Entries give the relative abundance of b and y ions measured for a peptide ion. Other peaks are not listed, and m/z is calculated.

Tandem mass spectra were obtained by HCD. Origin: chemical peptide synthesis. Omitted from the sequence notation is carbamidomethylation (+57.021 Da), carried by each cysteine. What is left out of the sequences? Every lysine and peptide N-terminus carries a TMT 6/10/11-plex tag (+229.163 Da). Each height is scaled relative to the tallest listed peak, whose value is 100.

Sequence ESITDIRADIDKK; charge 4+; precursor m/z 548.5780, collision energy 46
359.213; 33 [b1]
367.270; 41 [y2^2+]
376.276; 49 [y1]
424.784; 8 [y3^2+]
435.275; 5 [y7^3+]
446.245; 43 [b2]
472.969; 100 [y8^3+]
481.326; 27 [y4^2+]
538.839; 13 [y5^2+]
559.329; 21 [b3]
574.358; 33 [y6^2+]
615.830; 9 [b9^2+]
660.377; 14 [b4]
729.885; 5 [b11^2+]
775.404; 86 [b5]

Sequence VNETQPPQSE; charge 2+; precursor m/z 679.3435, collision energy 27
235.092; 4 [y2]
460.204; 4 [y4]
557.257; 72 [y5]
572.324; 2 [b3]
673.372; 8 [b4]
801.430; 100 [b5]
898.483; 3 [b6]
1123.594; 5 [b8]

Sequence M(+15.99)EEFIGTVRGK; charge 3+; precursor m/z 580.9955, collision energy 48
295.203; 5 [y3^2+]
344.737; 16 [y4^2+]
376.276; 25 [y1]
377.206; 4 [b1]
395.261; 5 [y5^2+]
423.772; 7 [y6^2+]
433.297; 100 [y2]
480.314; 6 [y7^2+]
506.248; 5 [b2]
553.848; 17 [y8^2+]
618.369; 11 [y9^2+]
635.291; 14 [b3]
682.890; 13 [y10^2+]
782.359; 7 [b4]
846.536; 15 [y6]
959.620; 5 [y7]
1106.688; 5 [y8]
1235.731; 3 [y9]
1365.703; 9 [b10]

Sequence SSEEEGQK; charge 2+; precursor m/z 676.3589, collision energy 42
317.202; 53 [b1]
376.276; 75 [y1]
404.234; 42 [b2]
504.334; 20 [y2]
533.277; 57 [b3]
561.356; 100 [y3]
662.319; 82 [b4]
690.398; 55 [y4]
791.362; 61 [b5]
819.441; 26 [y5]
848.383; 36 [b6]
976.442; 39 [b7]
1035.516; 23 [y7]

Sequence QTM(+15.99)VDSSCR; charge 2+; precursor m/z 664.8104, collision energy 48
175.119; 39 [y1]
335.150; 10 [y2]
358.229; 40 [b1]
422.182; 15 [y3]
459.276; 25 [b2]
509.214; 100 [y4]
606.312; 3 [b3]
624.241; 7 [y5]
723.309; 7 [y6]

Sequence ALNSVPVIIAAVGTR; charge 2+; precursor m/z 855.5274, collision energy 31
175.119; 11 [y1]
301.207; 29 [b1]
333.188; 3 [y3]
414.291; 27 [b2]
503.294; 3 [y5]
528.334; 17 [b3]
574.331; 5 [y6]
615.366; 28 [b4]
687.415; 6 [y7]
714.435; 74 [b5]
800.499; 4 [y8]
910.556; 9 [b7]
996.620; 100 [y10]
1023.640; 9 [b8]
1095.688; 11 [y11]
1136.724; 5 [b9]
1182.720; 16 [y12]
1207.761; 3 [b10]
1278.798; 5 [b11]
1296.763; 26 [y13]
1377.867; 4 [b12]
1409.848; 20 [y14]
1535.936; 4 [b14]

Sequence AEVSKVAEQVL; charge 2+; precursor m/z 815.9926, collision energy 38
132.102; 2 [y1]
231.170; 3 [y2]
301.207; 11 [b1]
430.250; 21 [b2]
487.308; 18 [b5^2+]
529.318; 10 [b3]
536.842; 24 [b6^2+]
572.361; 26 [b7^2+]
616.350; 6 [b4]
636.882; 66 [b8^2+]
700.911; 100 [b9^2+]
750.445; 29 [b10^2+]
973.608; 4 [b5]
1015.635; 2 [y7]
1072.677; 3 [b6]
1102.667; 5 [y8]
1143.714; 2 [b7]
1201.735; 3 [y9]
1272.756; 3 [b8]
1330.778; 2 [y10]

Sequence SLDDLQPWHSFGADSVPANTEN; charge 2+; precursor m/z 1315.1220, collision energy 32
262.103; 1 [y2]
317.202; 5 [b1]
363.151; 1 [y3]
430.286; 5 [b2]
477.194; 4 [y4]
545.313; 21 [b3]
548.231; 1 [y5]
645.284; 100 [y6]
660.340; 32 [b4]
744.352; 3 [y7]
773.424; 13 [b5]
778.391; 5 [b11^2+]
806.901; 4 [b12^2+]
842.420; 7 [b13^2+]
899.934; 20 [b14^2+]
901.483; 58 [b6]
943.450; 19 [b15^2+]
992.984; 20 [b16^2+]
998.536; 3 [b7]
1041.510; 3 [b17^2+]
1077.029; 6 [b18^2+]
1134.050; 4 [b19^2+]
1184.615; 12 [b8]
1249.095; 4 [b21^2+]
1321.674; 8 [b9]
1408.706; 3 [b10]
1445.629; 2 [y14]
1555.774; 1 [b11]